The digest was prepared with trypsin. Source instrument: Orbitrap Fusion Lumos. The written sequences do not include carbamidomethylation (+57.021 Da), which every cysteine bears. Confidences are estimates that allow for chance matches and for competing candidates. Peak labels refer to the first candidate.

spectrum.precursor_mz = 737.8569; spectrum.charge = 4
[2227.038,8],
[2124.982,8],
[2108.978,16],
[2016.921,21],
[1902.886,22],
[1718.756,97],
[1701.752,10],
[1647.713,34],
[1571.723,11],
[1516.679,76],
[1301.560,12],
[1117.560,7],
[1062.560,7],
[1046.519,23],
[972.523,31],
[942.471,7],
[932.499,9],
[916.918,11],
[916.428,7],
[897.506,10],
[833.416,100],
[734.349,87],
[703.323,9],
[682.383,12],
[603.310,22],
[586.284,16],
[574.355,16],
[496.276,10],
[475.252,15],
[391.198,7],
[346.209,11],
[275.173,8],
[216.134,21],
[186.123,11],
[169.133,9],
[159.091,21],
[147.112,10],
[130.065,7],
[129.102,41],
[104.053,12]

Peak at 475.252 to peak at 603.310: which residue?
It works out to 128.058, which fits glutamine (Q) (residue mass 128.059).

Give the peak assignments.
833.416 [y7] | 1718.756 [b15] | 734.349 [y6] | 1516.679 [b13] | 129.102 [y1-H2O] | 1647.713 [b14] | 1046.519 [y9] | 603.310 [y5] | 1902.886 [b17] | 216.134 [b2] | 2016.921 [b18] | 586.284 [y5-NH3] | 475.252 [y4] | 104.053 [imm. M] | 346.209 [y3] | 897.506 [b8] | 1701.752 [b15-NH3] | 147.112 [y1] | 932.499 [y8] | 275.173 [y2] | 1117.560 [y10] | 916.428 [b16++]

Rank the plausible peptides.
SKPDKDLLMEEDDMALANVVMQEAQK (confidence 0.99)

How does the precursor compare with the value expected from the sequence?
m/z calculated: 737.8567. Resulting error: +0.3 ppm.

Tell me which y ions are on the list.
y1, y2, y3, y4, y5, y6, y7, y8, y9 and y10.

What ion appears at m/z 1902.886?
m/z 1902.886 is b17: the first 17 residues (SKPDKDLLMEEDDMALA), charge 1+.

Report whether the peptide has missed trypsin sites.
1, C-terminal to K5.